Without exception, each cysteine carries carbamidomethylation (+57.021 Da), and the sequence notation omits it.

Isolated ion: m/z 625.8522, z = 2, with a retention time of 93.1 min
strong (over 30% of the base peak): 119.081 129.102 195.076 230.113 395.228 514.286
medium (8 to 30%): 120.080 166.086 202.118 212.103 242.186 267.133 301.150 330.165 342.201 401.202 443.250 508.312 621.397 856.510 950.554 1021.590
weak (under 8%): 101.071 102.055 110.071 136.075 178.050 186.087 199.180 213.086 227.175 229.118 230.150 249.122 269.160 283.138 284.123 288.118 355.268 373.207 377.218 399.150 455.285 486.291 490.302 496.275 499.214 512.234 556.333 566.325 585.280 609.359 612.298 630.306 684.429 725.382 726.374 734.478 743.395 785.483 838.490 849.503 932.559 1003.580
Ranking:
1. TQATDLLIKTF (prob. 99%)
Modified residues: none | Chemical formula: C57H95N13O18 | Calculated mass: 1249.6918 Da | Mass error: -1.6 ppm | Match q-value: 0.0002 | Protein's organism: Homo sapiens | Measured neutral mass: 1249.690 Da
Peak assignments: 101.071 Imm-Q | 120.080 Imm-F | 166.086 y1 | 199.180 LL-CO internal | 202.118 a2 | 212.103 b2-H2O | 213.086 b2-NH3 | 227.175 LL internal | 229.118 DL internal | 230.113 b2 | 230.150 KT internal | 242.186 IK internal | 249.122 y2-H2O | 267.133 y2 | 283.138 b3-H2O | 284.123 b3-NH3 | 288.118 ATD internal | 301.150 b3 | 330.165 TDL internal | 342.201 DLL internal | 355.268 LIK internal | 377.218 y3-H2O | 395.228 y3 | 401.202 ATDL internal | 443.250 TDLL internal | 455.285 DLLI internal | 490.302 y4-H2O | 499.214 b5-H2O | 508.312 y4 | 566.325 y10-H2O²⁺ | 612.298 b6-H2O | 621.397 y5 | 630.306 b6 | 725.382 b7-H2O | 734.478 y6 | 743.395 b7 | 849.503 y7 | 950.554 y8 | 1003.580 y9-H2O | 1021.590 y9

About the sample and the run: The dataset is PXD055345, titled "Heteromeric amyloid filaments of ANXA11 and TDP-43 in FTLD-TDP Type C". Sampled organism(s): Homo sapiens. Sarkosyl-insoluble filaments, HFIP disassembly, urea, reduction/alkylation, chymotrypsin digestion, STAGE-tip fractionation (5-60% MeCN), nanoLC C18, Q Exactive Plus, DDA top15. Sample details: material: prefrontal cortex, sarkosyl-insoluble filament extract; clinical group: FTLD-TDP type C; extract: sarkosyl-insoluble, chymotrypsin digest; fraction: 1. Digestion: chymotrypsin. The measurements used Q Exactive Plus as the mass spectrometer and HCD for fragmentation.